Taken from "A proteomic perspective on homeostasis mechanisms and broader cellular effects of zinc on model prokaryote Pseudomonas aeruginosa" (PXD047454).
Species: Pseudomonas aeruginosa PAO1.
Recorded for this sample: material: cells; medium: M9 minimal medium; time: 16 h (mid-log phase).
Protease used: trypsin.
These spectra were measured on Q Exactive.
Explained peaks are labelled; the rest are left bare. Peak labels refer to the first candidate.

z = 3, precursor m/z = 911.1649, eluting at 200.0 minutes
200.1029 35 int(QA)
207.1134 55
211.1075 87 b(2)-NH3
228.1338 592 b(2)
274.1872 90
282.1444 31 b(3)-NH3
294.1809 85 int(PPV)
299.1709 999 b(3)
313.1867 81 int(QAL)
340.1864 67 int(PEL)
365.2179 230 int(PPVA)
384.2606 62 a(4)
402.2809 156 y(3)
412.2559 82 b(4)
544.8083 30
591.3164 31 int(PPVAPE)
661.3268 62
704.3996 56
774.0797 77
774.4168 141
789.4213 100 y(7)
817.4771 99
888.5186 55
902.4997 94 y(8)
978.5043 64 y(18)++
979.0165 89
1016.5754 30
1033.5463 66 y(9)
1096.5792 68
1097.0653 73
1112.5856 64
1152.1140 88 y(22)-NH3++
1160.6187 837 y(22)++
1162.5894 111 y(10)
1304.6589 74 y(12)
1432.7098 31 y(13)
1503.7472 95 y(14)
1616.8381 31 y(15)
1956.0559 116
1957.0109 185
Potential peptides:
- VQALPPVAPELLAQAAEMLGNTDVRK (prob. 99%)
Modifications: none | Theoretical neutral mass: 2730.4738 Da | Intensity explained: 76% | Cleavages seen: 13 of 25 | Species: Pseudomonas aeruginosa | Order not fixed by the main ion series: V1-Q2, P5-A8, P9-L11, G20-D23, V24-K26